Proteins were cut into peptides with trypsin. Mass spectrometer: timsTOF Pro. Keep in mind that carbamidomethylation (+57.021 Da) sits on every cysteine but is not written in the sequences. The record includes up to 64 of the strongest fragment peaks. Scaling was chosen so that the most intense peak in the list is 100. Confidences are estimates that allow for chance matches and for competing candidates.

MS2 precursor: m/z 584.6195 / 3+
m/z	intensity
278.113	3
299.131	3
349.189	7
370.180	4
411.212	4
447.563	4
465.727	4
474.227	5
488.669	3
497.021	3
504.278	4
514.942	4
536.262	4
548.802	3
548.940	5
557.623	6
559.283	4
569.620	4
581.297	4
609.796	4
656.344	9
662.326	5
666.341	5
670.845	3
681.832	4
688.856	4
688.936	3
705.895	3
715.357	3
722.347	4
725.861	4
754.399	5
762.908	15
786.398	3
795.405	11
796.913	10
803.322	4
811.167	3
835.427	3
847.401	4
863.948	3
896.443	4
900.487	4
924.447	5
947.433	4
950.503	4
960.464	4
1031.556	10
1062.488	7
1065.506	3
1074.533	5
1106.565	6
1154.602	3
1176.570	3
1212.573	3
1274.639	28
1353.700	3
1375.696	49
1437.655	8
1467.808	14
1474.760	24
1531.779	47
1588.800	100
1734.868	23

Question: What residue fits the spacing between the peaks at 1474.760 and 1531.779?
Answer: Subtraction gives 57.019, which matches the residue mass of glycine (G) (57.021).

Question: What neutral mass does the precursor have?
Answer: 1750.837 Da [(m/z − 1.00728) × 3].

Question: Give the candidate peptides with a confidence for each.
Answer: YGGVTNM(+15.99)LDRLSNPAK
Assignment confidence: 90%
Also possible: none close

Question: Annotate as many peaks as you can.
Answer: 278.113 (b3); 299.131 (int. SNP); 609.796 (b11-H2O^2); 662.326 (b12^2); 786.398 (y15-NH3^2); 900.487 (y8); 1274.639 (y11); 1375.696 (y12); 1437.655 (b13); 1474.760 (y13); 1531.779 (y14); 1588.800 (y15)

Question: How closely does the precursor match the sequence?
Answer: The deviation from the calculated m/z of 584.6297 is -17.4 ppm.

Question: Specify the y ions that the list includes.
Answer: y8, y11, y12, y13, y14 and y15.

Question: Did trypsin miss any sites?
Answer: 1 altogether: after R10.